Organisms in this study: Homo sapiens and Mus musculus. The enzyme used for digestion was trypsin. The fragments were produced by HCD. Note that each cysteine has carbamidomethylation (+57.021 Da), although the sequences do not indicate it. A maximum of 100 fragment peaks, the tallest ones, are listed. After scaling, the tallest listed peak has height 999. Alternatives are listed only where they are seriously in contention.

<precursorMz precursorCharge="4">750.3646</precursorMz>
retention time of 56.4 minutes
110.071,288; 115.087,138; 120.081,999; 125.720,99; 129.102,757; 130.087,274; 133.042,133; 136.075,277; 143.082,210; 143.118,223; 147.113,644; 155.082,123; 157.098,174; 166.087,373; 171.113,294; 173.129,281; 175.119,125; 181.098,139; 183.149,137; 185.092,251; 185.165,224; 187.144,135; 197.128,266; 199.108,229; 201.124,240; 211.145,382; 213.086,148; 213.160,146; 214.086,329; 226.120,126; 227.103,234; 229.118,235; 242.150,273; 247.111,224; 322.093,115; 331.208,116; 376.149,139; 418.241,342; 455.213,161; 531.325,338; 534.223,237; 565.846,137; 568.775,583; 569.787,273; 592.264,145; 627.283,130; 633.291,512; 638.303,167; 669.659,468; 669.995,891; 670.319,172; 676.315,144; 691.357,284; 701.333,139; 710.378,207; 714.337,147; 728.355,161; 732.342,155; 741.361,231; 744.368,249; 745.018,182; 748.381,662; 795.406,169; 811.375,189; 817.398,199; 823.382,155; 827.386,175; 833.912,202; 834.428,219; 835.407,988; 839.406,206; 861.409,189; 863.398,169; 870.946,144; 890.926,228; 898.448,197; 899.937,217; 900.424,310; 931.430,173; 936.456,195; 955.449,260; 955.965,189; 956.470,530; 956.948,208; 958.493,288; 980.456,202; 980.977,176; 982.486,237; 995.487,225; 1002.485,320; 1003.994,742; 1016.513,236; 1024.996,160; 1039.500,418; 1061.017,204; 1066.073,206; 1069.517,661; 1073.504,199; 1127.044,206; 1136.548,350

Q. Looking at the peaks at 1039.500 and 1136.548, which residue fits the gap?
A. The spacing of 97.048 matches proline (P), whose residue mass is 97.053.

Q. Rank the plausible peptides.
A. VM[Oxidation]ETGVIDPEIQRYNTPGFSGCLSGVR, 0.99

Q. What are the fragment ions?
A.
120.081  immonium F
133.042  immonium C(cam)
136.075  immonium Y
175.119  y1+
247.111  b2+
331.208  y3+
376.149  b3+
418.241  y4+
455.213  internal-IDPE
531.325  y5+
534.223  b5+
568.775  y11++
633.291  b6+
676.315  y13++
691.357  y6+
728.355  b7-H2O+
748.381  y7+
817.398  y8-H2O+
827.386  y15-NH3++
835.407  y8+
861.409  b8+
890.926  y16-H2O++
899.937  y16++
956.470  y17++
982.486  y9+
1039.500  y10+
1061.017  y19-NH3++
1069.517  y19++
1073.504  b19-H2O++
1127.044  y20++
1136.548  y11+

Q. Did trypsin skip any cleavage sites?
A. 1, located after R13.

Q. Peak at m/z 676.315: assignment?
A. The ion y13++ accounts for m/z 676.315: the last 13 residues (NTPGFSGCLSGVR), charge 2+.

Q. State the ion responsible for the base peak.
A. What appears at m/z 120.081 is immonium F, namely the immonium ion of phenylalanine.